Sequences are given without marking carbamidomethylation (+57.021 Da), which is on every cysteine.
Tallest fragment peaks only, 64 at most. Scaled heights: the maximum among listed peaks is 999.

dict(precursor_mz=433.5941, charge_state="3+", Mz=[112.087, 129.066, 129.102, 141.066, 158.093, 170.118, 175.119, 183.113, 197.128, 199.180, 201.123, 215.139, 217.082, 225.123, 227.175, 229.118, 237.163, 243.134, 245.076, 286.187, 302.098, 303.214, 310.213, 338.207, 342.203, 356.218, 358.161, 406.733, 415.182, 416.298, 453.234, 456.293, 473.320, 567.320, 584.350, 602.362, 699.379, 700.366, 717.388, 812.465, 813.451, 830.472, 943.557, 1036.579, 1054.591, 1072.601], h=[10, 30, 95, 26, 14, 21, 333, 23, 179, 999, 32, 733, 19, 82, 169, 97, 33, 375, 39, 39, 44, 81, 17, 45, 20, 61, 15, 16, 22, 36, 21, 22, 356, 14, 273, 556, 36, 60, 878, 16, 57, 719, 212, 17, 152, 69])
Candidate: LIELLDEGLKR 0.99
PTMs: none
Share of listed intensity explained: 94%
Backbone bonds with an ion: 9 of 10
Order taken from the database: none
Ions assigned:
* 112.09 = immonium R-NH3
* 158.09 = y1-NH3
* 175.12 = y1
* 199.18 = a2
* 201.12 = internal LD-CO
* 215.14 = internal IE-CO
* 217.08 = internal DE-CO
* 225.12 = internal IE-H2O
* 227.18 = b2
* 229.12 = internal LD
* 237.16 = y4^2
* 243.13 = internal IE
* 245.08 = internal DE
* 286.19 = y2-NH3
* 302.10 = internal DEG
* 303.21 = y2
* 338.21 = b3-H2O
* 342.20 = internal LLD
* 356.22 = b3
* 358.16 = internal LDE
* 406.73 = y7-H2O^2
* 415.18 = internal LDEG
* 416.30 = y3
* 456.29 = y4-NH3
* 473.32 = y4
* 584.35 = y5-H2O
* 602.36 = y5
* 699.38 = y6-H2O
* 700.37 = y6-NH3
* 717.39 = y6
* 812.47 = y7-H2O
* 813.45 = y7-NH3
* 830.47 = y7
* 943.56 = y8
* 1054.59 = y9-H2O
* 1072.60 = y9

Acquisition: The study's record names Spodoptera frugiperda and Trichoplusia ni. Conditions of this sample: strain: Sf21; material: cells; extract: tryptic peptides, high pH reversed-phase prefractionated; method: MaxQuant Andromeda peak list, HCD FTMS. The proteins underwent trypsin digestion. These are deconvoluted peaks, so an ion of higher charge, the precursor included, can appear at its 1+ m/z.